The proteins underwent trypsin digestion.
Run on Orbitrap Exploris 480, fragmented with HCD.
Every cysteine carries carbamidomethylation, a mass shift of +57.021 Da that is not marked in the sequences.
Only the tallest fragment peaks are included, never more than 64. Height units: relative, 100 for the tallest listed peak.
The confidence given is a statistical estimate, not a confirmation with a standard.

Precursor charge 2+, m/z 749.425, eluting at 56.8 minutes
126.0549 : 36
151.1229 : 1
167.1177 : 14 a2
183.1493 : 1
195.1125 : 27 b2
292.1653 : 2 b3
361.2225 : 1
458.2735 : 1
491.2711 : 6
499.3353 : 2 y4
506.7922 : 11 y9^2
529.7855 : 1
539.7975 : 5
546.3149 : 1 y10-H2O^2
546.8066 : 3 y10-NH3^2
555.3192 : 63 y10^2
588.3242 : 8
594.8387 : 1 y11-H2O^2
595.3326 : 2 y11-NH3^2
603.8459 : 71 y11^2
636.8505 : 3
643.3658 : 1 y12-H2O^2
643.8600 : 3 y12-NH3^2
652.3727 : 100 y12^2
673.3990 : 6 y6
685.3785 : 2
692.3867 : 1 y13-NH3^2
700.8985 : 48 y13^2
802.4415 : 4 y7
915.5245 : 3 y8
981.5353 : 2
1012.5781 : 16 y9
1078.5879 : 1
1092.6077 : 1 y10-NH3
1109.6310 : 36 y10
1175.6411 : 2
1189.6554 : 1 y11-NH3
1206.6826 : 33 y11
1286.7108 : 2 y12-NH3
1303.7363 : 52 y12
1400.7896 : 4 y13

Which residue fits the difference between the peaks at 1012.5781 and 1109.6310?
Spacing 97.0529 -> proline (P), residue mass 97.0528.

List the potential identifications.
  PPPPPPLESSPRVK (99%)